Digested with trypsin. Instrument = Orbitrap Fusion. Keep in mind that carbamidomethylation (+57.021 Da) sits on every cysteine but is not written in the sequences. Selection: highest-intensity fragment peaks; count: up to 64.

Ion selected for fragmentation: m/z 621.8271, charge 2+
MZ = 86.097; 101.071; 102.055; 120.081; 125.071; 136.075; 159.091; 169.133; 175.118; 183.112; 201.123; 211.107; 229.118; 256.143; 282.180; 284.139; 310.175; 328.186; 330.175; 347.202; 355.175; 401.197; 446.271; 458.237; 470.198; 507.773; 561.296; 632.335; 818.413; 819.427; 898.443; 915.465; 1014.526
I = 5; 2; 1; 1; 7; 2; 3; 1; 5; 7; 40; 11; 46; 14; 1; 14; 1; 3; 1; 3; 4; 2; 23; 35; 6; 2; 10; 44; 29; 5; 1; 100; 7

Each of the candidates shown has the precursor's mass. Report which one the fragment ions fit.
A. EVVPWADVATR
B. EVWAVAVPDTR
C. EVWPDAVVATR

A, EVVPWADVATR.

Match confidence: 99%
Assignments: 102.055 (a1) | 159.091 (Imm-W) | 175.118 (y1) | 201.123 (a2) | 211.107 (b2-H2O) | 229.118 (b2) | 256.143 (PW-CO internal) | 284.139 (PW internal) | 310.175 (b3-H2O) | 328.186 (b3) | 330.175 (y3-NH3) | 347.202 (y3) | 355.175 (PWA internal) | 401.197 (y7-NH3(2+)) | 446.271 (y4) | 458.237 (y8(2+)) | 507.773 (y9(2+)) | 561.296 (y5) | 632.335 (y6) | 818.413 (y7) | 898.443 (y8-NH3) | 915.465 (y8) | 1014.526 (y9)